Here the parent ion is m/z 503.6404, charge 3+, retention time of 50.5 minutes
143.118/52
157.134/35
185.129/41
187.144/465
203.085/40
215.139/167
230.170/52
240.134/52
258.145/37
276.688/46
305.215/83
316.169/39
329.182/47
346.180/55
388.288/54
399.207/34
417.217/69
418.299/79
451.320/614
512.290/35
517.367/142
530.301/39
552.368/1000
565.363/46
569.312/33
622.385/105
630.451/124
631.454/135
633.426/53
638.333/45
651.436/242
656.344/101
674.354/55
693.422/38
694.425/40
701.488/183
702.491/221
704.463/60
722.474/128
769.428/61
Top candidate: TLMALGSLAVTK(tmtpro)
Confidence: firm
PTMs: a TMTpro tag on K12
Elemental formula: C61[13C]7H122N14[15N]2O19S
Calculated mass: 1507.8968 Da
Matched intensity: 73%
Bonds covered: 9 of 11
Source protein: Transgelin (Tagln, P37804)
Position in protein: 129-140
Organism: Mus musculus
Neutral mass: 1507.899 Da
Order taken from the database: T1-L2, G6-S7
Fragment ions:
y_2	552.37
y_1	451.32
a_2	187.14
y_3	651.44
b_2	215.14
y_4	722.47
b_7-H2O	656.34
tag ion	305.22
b_4	417.22
b_8-H2O	769.43
y_4-H2O	704.46
b_3	346.18
b_7	674.35
y_3-H2O	633.43
internal LGS-H2O	240.13
internal ALGS	329.18
y_2²⁺	276.69
internal AL	185.13
internal MA	203.09
b_5	530.30
internal LMA	316.17
internal LGS	258.15
internal AL-CO	157.13
b_5-H2O	512.29
b_4-H2O	399.21
b_6-H2O	569.31

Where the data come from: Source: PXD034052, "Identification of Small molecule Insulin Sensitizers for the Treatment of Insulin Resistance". The sample was sourced from Mus musculus. Reduction, alkylation, SP3 cleanup, trypsin/Lys-C digestion, TMTpro-16plex labelling, pooling, basic pH reverse-phase fractionation (24 fractions, 12 analysed), stage-tip desalting, LC-MS/MS on Orbitrap Eclipse. Sample details: multiplex: pooled TMTpro-16plex channels of mixed experimental conditions. Peptides were generated by digestion with trypsin. Instrument: Orbitrap Eclipse (fragmentation by HCD).